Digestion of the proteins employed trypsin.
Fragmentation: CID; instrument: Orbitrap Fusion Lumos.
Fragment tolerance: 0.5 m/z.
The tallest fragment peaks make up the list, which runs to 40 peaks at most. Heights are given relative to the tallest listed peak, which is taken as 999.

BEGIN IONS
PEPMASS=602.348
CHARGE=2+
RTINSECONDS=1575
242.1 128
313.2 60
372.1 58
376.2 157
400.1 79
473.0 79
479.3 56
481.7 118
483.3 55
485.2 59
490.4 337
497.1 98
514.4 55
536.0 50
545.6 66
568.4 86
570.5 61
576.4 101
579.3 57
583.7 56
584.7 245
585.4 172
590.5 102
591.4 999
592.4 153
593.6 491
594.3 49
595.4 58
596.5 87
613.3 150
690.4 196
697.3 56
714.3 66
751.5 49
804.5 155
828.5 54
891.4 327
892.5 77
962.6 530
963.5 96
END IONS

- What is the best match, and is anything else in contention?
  {"LQASNVTNK(+229.16)": "99%"}

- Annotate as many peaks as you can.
  591.4 y3 | 962.6 y7 | 593.6 p-H2O^2+ | 490.4 y2 | 891.4 y6 | 690.4 y4 | 376.2 y1 | 804.5 y5 | 592.4 y3 13C | 613.3 b6 | 242.1 b2 | 481.7 y7^2+ | 963.5 y7 13C | 400.1 b4 | 892.5 y6 13C | 714.3 b7 | 313.2 b3 | 595.4 b6-H2O | 372.1 a4 | 697.3 b7-NH3 | 828.5 b8

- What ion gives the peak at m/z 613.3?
  At m/z 613.3 the ion is b6, which denotes the first 6 residues (LQASNV), charge 1+.

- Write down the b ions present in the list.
  b2, b3, b4, b6, b7 and b8.

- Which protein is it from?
  RNA-binding protein Raly (RALY, Q9UKM9), residues 5 to 13.

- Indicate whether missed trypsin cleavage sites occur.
  No.